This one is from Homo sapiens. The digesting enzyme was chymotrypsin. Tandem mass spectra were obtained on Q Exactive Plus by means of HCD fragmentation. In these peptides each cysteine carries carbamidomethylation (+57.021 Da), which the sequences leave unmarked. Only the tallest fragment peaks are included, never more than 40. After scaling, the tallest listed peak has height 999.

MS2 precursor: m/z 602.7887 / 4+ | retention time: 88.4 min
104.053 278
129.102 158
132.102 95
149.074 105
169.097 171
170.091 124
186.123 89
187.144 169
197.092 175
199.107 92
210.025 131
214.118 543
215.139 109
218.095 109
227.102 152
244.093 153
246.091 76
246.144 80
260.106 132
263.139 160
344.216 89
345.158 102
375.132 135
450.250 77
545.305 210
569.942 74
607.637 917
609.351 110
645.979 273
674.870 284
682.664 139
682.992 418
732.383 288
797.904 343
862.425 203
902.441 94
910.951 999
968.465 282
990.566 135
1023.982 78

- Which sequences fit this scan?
  VNMQDPEMDMKSVTDRAARTL
Match confidence: 99%
Also possible: none

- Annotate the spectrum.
  m/z 132.102: y1
m/z 344.216: y6^2
m/z 545.305: y10^2
m/z 609.351: y11^2
m/z 674.870: y12^2
m/z 450.250: y12^3
m/z 732.383: y13^2
m/z 797.904: y14^2
m/z 862.425: y15^2
m/z 910.951: y16^2
m/z 607.637: y16^3
m/z 968.465: y17^2
m/z 645.979: y17^3
m/z 214.118: b2
m/z 345.158: b3
m/z 215.139: y2-H2O
m/z 902.441: y16-NH3^2
m/z 1023.982: y18-NH3^2
m/z 197.092: b2-NH3
m/z 186.123: a2
m/z 199.107: internal PE-CO
m/z 218.095: internal NM-CO
m/z 227.102: internal PE
m/z 244.093: internal QD
m/z 246.091: internal NM
m/z 260.106: internal MQ
m/z 375.132: internal MQD
m/z 104.053: immonium M